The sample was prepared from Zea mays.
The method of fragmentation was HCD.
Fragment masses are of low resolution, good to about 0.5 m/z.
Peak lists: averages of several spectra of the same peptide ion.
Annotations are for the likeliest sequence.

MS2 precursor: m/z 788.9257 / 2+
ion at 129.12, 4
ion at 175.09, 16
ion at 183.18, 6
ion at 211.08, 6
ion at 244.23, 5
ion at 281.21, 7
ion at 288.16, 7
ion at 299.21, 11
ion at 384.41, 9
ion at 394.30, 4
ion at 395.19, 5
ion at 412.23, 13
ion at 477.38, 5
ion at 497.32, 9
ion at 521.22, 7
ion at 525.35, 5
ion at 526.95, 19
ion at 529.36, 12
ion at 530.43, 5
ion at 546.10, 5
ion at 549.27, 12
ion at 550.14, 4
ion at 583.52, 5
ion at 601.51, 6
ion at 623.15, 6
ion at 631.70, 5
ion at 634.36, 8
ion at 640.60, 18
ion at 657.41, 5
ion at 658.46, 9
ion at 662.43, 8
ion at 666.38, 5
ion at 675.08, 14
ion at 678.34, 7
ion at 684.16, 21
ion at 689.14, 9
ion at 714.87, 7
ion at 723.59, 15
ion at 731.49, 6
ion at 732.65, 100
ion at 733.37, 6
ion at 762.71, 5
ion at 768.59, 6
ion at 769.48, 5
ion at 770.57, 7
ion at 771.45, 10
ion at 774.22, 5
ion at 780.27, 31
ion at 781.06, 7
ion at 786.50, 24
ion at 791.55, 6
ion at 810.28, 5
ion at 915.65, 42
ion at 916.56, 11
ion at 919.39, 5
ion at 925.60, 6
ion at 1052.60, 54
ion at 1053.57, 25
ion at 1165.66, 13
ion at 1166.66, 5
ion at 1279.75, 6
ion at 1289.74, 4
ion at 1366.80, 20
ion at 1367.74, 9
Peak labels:
mz,ion
175.09,y1
288.16,y2
529.36,y4
658.46,y5
786.50,y6
915.65,y7
1052.60,y8
526.95,y8++
1165.66,y9
583.52,y9++
1279.75,y10
640.60,y10++
1366.80,y11
684.16,y11++
732.65,y12++
211.08,b2
412.23,b4
525.35,b5
662.43,b6
791.55,b7
919.39,b8
1289.74,b11
768.59,y6-H2O
675.08,y11-H2O++
723.59,y12-H2O++
281.21,b3-NH3
394.30,b4-H2O
395.19,b4-NH3
183.18,a2
497.32,a5
634.36,a6
384.41,a4 or y3-NH3
780.27,precursor-H2O++
530.43,y4 13C
916.56,y7 13C
1053.57,y8 13C
1166.66,y9 13C
1367.74,y11 13C
Best hit: IPSNLHEQEQLLR
How sure: very strong, 99%
Modifications: none; Formula: C68H113N21O22; Cleavages seen: 11 of 12; Residues the ladder does not order: Q10-L11